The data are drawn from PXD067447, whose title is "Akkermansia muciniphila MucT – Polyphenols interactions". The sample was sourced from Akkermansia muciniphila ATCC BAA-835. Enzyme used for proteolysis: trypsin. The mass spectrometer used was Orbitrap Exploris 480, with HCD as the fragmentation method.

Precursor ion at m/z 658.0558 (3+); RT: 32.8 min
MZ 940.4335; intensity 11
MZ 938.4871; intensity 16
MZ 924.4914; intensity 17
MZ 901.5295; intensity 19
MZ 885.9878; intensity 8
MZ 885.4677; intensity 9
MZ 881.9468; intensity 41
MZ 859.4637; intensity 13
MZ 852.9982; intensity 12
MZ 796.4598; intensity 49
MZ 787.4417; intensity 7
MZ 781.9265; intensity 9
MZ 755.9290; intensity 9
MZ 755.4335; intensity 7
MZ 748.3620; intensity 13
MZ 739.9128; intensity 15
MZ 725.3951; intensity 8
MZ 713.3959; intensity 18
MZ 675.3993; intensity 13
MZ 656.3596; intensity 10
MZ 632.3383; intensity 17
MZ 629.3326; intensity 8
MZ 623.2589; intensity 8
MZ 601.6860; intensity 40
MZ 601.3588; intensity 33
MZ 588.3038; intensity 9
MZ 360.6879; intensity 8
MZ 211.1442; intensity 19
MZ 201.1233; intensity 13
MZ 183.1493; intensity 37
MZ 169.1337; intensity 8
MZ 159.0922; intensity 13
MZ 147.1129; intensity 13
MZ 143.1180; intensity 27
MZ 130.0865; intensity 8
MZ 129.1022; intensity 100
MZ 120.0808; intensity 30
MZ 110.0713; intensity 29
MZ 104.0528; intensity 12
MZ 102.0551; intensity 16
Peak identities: 147.1129 -> y1 +K | 675.3993 -> y12(2+) | 739.9128 -> y13(2+) +E | 796.4598 -> y14(2+) +L | 852.9982 -> y15(2+) +I | 901.5295 -> y16(2+) +P | 129.1022 -> y1-18 | 130.0865 -> y1-17 | 201.1233 -> y2-17 | 787.4417 -> y14-18(2+) | 143.1180 -> a2 | 102.0551 -> imm. E
Possible sequences: {"GLPILEGVELNKYKSLAK": "high, 90%"}
Molecular formula: C91H154N22O26
Mass error: +2.6 ppm
Explained intensity: 39%
Cleavages seen: 6 of 17
From protein: Redoxin domain protein (Amuc_2173, B2UPV2)
Protein positions: 167-184
Taxon: Akkermansia muciniphila